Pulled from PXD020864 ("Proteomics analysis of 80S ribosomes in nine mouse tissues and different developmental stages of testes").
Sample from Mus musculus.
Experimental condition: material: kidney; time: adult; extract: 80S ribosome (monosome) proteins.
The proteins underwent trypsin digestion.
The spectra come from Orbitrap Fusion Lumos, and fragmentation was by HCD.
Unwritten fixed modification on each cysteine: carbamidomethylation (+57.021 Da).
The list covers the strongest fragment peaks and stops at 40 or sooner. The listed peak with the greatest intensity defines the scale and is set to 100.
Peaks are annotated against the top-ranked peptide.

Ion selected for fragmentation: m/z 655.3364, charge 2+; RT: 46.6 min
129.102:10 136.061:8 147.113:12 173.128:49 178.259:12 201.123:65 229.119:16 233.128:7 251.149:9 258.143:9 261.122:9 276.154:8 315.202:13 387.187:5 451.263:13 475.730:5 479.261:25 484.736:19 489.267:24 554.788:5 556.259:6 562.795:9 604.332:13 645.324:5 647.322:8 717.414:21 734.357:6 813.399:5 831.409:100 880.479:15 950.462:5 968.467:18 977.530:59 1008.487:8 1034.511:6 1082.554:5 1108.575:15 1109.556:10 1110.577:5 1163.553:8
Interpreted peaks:
147.113: y_1
276.154: y_2
647.322: y_5
734.357: y_6
831.409: y_7
968.467: y_8
484.736: y_8^2
229.119: b_2
479.261: b_4
1034.511: b_9
1163.553: b_10
129.102: y_1-H2O
258.143: y_2-H2O
387.187: y_3-H2O
813.399: y_7-H2O
950.462: y_8-H2O
475.730: y_8-H2O^2
645.324: b_6-H2O
201.123: a_2
451.263: a_4
251.149: LH internal
556.259: PSLEE internal
Peptide candidates: {"DLLHPSLEEEK": "very strong"}
Calculated mass: 1308.6561 Da | Error: +1.6 ppm | Intensity explained: 56% | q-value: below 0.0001 | Protein: Small ribosomal subunit protein eS27-like (Rps27l, Q6ZWY3) | Protein's organism: Mus musculus | Observed mass: 1308.658 Da | Stretches of unproven order: D1-L2, L7-E9
Probable co-eluting peptide: TVMPYISTTPAK (2+, m/z 654.85): y_3 315.202, y_6 604.332, y_7 717.414, y_8 880.479, y_9 977.530, y_10 1108.575